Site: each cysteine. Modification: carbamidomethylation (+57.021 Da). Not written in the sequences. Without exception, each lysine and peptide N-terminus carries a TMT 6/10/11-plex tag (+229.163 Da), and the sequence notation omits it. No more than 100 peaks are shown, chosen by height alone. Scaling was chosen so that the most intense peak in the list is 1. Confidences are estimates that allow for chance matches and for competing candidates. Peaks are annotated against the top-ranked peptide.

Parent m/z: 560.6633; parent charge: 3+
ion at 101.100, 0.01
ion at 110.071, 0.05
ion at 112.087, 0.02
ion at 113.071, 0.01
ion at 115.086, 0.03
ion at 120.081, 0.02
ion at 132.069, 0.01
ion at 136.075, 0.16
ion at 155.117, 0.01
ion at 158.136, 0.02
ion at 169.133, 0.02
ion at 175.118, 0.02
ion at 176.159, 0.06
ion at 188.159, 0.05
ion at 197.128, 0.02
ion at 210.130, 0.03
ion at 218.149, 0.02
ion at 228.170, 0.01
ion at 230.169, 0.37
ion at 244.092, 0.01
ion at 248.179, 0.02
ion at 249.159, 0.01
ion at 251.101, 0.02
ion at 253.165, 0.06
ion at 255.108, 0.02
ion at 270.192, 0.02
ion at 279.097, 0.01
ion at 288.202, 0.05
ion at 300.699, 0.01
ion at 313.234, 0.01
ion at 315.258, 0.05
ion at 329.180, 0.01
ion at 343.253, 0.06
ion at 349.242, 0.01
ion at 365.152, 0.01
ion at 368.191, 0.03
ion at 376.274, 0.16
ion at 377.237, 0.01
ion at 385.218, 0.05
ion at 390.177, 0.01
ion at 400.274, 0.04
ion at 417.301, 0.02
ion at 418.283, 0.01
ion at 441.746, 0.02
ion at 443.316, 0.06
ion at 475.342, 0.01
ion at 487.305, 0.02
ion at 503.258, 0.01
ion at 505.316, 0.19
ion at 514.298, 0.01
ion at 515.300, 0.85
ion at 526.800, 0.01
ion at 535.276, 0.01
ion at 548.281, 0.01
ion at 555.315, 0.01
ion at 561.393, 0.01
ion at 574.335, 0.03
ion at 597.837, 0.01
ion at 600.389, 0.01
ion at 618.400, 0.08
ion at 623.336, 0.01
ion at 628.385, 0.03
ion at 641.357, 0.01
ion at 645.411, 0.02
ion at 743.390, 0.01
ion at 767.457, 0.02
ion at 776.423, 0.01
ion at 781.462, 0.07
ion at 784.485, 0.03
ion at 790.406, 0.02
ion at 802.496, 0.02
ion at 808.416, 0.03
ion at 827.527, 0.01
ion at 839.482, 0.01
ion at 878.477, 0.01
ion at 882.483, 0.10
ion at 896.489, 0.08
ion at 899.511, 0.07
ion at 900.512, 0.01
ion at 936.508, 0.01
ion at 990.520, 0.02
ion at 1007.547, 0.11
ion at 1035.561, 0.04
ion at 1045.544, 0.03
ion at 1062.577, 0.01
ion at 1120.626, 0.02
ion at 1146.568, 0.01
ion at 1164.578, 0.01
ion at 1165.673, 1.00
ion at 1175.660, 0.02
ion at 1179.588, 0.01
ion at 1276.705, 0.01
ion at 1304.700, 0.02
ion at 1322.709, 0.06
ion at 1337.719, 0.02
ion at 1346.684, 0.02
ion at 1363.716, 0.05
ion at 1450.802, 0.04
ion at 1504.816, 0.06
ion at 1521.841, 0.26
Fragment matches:
- y1 +K, 376.274
- y2 +E, 505.316
- y2²⁺, 253.165
- y3 +L, 618.400
- y4 +Y, 781.462
- y5 +D, 896.489
- y6²⁺ +R, 526.800
- y7 +I, 1165.673
- y9 +GD, 1337.719
- b1 +L, 343.253
- b2 +G, 400.274
- b3 +D, 515.300
- b4 +I, 628.385
- b5 +R, 784.485
- b6 +D, 899.511
- b7 +Y, 1062.577
- b8 +L, 1175.660
- b9 +E, 1304.700
- y3-H2O, 600.389
- y3-H2O²⁺, 300.699
- y5-H2O, 878.477
- y6-NH3, 1035.561
- y7-H2O²⁺, 574.335
- b5-NH3, 767.457
- b6-NH3, 882.483
- b6-NH3²⁺, 441.746
- b7-NH3, 1045.544
- a1, 315.258
- a3, 487.305
- a9, 1276.705
- int. DY-CO, 251.101
- int. IR, 270.192
- int. DY, 279.097
- int. DIR, 385.218
- int. IRDY, 548.281
- R-NH3 immonium, 112.087
- Y immonium, 136.075
- cleaved tag, 230.169
- b6 iso1, 900.512
Top hit: LGDIRDYLEK (confidence 99%)
Modifications: only the fixed ones; Chemical formula: C70[13C]8H128N16[15N]2O22; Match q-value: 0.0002

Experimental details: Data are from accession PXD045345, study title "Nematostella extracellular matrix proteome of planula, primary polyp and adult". Taxonomy: Nematostella vectensis. Sample conditions: material: decellularized mesoglea (extracellular matrix). The proteins underwent trypsin digestion. Instrument | Q Exactive.